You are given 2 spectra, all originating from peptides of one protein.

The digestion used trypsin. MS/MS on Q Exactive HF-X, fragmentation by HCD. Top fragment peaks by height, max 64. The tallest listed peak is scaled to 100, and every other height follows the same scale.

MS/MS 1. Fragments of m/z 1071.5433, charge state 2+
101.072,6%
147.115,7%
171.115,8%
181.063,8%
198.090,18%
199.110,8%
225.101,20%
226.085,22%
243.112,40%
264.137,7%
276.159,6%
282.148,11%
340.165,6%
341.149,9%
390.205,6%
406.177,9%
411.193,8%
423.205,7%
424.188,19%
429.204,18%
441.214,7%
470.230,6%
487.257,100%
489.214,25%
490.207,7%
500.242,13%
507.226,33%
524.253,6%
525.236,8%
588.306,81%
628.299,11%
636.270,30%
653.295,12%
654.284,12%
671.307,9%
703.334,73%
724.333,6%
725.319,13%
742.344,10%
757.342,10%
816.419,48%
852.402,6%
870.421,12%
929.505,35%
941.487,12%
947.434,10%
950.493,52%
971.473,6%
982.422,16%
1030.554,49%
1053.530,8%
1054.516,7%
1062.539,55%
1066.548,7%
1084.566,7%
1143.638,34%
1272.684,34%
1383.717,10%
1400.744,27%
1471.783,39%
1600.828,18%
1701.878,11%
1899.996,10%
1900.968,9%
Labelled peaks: 147.115 (y1); 276.159 (y2); 390.205 (y3); 487.257 (y4); 588.306 (y5); 703.334 (y6); 816.419 (y7); 929.505 (y8); 1030.554 (y9); 1143.638 (y10); 1272.684 (y11); 1400.744 (y12); 1471.783 (y13); 1600.828 (y14); 1701.878 (y15); 950.493 (y17++); 243.112 (b2); 340.165 (b3); 441.214 (b4); 671.307 (b6); 742.344 (b7); 470.230 (y4-NH3); 1383.717 (y12-NH3); 941.487 (y17-H2O++); 225.101 (b2-H2O); 226.085 (b2-NH3); 423.205 (b4-H2O); 424.188 (b4-NH3); 524.253 (b5-H2O); 525.236 (b5-NH3); 653.295 (b6-H2O); 654.284 (b6-NH3); 724.333 (b7-H2O); 725.319 (b7-NH3); 852.402 (b8-H2O); 982.422 (b9-NH3); 101.072 (a1); 1062.539 (precursor-H2O++); 171.115 (internal PT-CO); 199.110 (internal PT); 341.149 (internal PNE); 429.204 (internal PTTE); 500.242 (internal PTTEA); 628.299 (internal PTTEAQ)
Suggested sequence: QNPTTEAQELTLIDTPNEK [confident]

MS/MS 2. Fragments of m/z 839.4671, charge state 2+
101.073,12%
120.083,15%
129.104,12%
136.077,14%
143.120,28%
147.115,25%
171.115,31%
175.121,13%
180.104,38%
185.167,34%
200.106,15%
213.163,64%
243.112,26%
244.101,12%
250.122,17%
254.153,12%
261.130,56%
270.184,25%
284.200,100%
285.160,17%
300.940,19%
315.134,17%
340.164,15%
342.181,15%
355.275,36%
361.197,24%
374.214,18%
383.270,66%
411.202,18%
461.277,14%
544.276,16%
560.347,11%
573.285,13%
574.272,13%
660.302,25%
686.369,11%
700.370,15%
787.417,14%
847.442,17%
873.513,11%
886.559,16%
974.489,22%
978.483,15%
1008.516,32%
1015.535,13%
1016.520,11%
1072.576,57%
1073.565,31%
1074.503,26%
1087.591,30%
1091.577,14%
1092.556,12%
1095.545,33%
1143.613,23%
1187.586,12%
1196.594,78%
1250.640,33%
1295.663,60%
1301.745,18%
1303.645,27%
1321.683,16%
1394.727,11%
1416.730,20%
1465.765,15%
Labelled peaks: 147.115 (y1); 461.277 (y4); 560.347 (y5); 1008.516 (y9); 1095.545 (y10); 1196.594 (y11); 1295.663 (y12); 1394.727 (y13); 1465.765 (y14); 213.163 (b2); 284.200 (b3); 383.270 (b4); 129.104 (y1-H2O); 185.167 (a2); 355.275 (a4); 270.184 (internal VAV); 120.083 (F immonium)
Suggested sequence: LVAVVTSGDFEVNTVK [confident]

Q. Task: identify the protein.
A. Proline--tRNA ligase (proS, A0AB35G0Z0, Leuconostoc gelidum).

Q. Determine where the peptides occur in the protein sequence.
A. QNPTTEAQELTLIDTPNEK (243-261), LVAVVTSGDFEVNTVK (289-304).

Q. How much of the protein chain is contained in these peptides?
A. Together they cover 35 out of 571 residues (6%).